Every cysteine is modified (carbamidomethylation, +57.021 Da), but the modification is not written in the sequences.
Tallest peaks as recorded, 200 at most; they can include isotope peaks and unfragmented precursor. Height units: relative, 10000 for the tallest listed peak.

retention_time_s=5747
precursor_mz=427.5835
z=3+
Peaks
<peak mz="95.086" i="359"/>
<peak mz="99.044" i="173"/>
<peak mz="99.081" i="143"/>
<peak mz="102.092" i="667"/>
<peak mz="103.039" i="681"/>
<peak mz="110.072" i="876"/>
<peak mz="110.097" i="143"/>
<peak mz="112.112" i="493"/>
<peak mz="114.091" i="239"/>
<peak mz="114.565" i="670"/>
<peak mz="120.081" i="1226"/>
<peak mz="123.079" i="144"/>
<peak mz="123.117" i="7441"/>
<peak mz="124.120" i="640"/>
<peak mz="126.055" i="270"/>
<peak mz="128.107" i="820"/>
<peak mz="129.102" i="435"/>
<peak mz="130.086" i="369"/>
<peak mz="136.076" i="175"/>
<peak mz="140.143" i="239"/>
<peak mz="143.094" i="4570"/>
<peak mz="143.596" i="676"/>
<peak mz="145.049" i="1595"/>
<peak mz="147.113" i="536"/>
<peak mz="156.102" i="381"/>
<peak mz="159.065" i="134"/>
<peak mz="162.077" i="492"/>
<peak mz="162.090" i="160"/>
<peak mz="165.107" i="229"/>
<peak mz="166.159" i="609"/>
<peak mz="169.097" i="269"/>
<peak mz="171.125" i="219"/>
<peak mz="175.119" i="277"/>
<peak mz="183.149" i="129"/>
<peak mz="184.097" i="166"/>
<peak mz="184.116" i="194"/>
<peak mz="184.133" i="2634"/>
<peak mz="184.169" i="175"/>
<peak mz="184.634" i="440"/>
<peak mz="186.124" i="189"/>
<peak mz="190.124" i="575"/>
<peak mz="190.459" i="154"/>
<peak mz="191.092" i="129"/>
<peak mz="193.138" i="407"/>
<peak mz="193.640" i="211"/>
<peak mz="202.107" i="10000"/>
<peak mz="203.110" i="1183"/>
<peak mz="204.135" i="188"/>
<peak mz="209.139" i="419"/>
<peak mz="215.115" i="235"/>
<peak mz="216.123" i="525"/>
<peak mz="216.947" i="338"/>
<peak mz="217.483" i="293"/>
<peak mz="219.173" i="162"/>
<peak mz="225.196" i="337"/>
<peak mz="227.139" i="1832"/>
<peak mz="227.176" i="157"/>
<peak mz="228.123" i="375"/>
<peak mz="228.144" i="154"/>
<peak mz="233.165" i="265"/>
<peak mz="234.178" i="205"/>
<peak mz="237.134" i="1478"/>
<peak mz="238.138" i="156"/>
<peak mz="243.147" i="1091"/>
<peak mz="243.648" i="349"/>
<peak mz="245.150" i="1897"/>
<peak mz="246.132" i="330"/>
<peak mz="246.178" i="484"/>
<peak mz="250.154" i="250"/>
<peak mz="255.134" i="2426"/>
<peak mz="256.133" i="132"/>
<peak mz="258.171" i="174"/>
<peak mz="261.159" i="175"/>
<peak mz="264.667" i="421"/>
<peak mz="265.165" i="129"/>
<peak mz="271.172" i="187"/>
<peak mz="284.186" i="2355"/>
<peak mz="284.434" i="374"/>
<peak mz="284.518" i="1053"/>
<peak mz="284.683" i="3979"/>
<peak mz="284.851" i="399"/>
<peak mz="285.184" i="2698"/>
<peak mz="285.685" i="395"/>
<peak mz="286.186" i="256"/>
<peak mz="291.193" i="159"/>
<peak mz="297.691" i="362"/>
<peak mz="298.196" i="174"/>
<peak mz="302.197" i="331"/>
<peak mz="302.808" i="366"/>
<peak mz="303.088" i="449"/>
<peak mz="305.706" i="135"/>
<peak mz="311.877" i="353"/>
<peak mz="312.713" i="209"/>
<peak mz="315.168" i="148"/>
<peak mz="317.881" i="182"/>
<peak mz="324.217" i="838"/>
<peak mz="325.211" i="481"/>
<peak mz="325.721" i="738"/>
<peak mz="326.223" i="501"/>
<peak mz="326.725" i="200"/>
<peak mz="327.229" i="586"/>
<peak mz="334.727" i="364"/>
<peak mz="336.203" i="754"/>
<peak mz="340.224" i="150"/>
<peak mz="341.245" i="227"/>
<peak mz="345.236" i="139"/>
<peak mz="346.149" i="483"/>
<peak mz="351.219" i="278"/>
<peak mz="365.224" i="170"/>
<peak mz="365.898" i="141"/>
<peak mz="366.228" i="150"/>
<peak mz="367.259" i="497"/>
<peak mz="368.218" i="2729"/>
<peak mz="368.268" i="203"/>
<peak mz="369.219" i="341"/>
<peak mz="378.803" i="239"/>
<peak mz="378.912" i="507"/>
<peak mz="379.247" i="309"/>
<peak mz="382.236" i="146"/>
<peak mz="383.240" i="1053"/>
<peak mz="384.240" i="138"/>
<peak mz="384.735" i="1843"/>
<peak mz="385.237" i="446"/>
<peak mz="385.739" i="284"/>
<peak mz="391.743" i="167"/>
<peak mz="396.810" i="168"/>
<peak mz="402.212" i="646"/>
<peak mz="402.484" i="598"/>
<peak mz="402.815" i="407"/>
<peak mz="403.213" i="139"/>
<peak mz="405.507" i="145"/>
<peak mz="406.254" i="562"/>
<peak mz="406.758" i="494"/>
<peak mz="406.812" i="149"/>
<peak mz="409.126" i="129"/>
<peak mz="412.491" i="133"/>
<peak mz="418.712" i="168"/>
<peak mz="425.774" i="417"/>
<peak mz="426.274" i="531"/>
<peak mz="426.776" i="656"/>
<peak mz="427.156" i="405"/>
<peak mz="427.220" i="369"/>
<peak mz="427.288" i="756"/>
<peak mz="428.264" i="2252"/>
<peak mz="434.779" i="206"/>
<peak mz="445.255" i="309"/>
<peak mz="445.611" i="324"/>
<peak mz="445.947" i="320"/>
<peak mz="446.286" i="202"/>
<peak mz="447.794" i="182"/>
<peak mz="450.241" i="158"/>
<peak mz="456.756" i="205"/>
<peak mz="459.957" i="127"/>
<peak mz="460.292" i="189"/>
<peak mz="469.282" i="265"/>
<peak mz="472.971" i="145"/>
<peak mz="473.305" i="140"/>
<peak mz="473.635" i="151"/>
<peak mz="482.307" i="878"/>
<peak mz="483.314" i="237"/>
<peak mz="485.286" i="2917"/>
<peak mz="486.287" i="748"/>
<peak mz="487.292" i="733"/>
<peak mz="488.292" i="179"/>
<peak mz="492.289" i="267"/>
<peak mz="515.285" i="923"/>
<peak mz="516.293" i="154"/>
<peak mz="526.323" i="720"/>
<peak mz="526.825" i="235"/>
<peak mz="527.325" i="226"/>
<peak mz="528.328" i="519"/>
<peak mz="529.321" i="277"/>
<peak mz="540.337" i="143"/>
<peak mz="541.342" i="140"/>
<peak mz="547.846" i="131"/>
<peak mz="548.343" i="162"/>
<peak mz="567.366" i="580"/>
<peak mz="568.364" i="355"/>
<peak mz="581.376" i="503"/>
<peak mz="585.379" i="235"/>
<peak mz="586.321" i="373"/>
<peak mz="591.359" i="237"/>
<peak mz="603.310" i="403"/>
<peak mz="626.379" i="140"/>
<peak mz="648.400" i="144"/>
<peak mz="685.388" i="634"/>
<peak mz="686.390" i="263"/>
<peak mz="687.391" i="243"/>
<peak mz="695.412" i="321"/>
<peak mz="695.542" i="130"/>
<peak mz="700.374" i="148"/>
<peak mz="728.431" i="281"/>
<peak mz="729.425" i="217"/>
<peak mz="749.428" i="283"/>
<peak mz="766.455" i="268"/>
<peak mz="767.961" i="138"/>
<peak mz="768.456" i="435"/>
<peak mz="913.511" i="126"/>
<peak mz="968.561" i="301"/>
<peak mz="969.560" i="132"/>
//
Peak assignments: 110.072 [immonium H], 112.112 [a1], 120.081 [immonium F], 129.102 [y1-H2O], 130.086 [y1-NH3], 147.113 [y1], 227.139 [a2], 228.144 [a2 isotope], 246.178 [y2], 255.134 [b2], 291.193 [y5++], 340.224 [a3], 368.218 [b3], 369.219 [b3 isotope], 383.240 [y3], 384.240 [y3 isotope], 482.307 [y4], 483.314 [y4 isotope], 487.292 [a4], 488.292 [a4 isotope], 515.285 [b4], 516.293 [b4 isotope], 581.376 [y5], 586.321 [b5], 695.412 [y6], 749.428 [y7-NH3], 766.455 [y7]
Best match: (+26.02)-LDLFANVVHVK
Chance of being right: 85%
Runners-up: none of these (prob. 15%)
Modifications: an acetaldehyde adduct on the N-terminus; Calculated mass: 1279.7289 Da; Error: -0.1 ppm; Explained intensity: 16%; Bond coverage: 9 of 10; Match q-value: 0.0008; Measured neutral mass: 1279.729 Da; Residues the ladder does not order: L1-D2

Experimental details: organism=Mus musculus. The sample: strain: C57BL/6; material: jejunum enterocytes. The digesting enzyme was trypsin. Fragmented using HCD.